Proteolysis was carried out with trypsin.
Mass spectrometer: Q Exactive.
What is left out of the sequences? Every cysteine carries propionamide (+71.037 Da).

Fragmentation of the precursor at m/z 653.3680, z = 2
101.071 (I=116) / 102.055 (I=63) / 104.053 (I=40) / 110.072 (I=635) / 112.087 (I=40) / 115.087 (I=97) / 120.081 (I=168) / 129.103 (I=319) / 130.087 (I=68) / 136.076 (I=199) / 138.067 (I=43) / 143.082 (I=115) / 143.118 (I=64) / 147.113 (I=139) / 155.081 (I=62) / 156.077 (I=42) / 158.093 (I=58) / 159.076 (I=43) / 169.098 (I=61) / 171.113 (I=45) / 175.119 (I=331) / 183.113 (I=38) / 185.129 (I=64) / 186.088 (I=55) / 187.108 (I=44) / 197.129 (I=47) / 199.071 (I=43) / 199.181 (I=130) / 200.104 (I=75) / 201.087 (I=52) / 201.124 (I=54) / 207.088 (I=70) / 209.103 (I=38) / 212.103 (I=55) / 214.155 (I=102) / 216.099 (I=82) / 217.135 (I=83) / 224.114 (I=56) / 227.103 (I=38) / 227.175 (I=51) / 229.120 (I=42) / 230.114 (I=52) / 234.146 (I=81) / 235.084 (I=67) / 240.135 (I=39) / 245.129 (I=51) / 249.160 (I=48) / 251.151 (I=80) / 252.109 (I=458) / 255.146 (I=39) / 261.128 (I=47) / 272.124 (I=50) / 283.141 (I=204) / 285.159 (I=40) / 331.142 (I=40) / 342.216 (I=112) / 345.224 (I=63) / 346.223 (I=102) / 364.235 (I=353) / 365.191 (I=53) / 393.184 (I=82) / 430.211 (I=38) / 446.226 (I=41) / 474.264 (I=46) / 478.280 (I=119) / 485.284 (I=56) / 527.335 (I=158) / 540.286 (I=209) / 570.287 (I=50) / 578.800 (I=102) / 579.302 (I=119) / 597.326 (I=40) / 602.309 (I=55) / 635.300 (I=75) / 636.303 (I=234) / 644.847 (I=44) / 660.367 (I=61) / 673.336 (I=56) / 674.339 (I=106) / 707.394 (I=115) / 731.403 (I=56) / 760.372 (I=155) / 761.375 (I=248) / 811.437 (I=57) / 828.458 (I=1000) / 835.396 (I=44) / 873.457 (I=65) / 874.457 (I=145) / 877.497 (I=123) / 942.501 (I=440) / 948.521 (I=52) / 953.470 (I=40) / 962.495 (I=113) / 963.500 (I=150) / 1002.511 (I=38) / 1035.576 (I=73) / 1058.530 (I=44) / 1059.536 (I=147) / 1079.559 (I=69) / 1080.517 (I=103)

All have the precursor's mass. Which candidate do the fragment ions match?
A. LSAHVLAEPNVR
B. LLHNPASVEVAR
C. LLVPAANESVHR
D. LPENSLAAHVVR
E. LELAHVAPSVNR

Best fit: B

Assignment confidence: secure
Interpreted peaks:
  102.055 E immonium
  110.072 H immonium
  112.087 R-NH3 immonium
  158.093 y1-NH3
  175.119 y1
  199.181 a2
  227.175 b2
  283.141 internal NPA
  345.224 y3
  346.223 b3-H2O
  364.235 b3
  365.191 internal LHN
  474.264 y4
  478.280 b4
  540.286 y10++
  660.367 y6
  731.403 y7
  811.437 y8-NH3
  828.458 y8
  942.501 y9
  1079.559 y10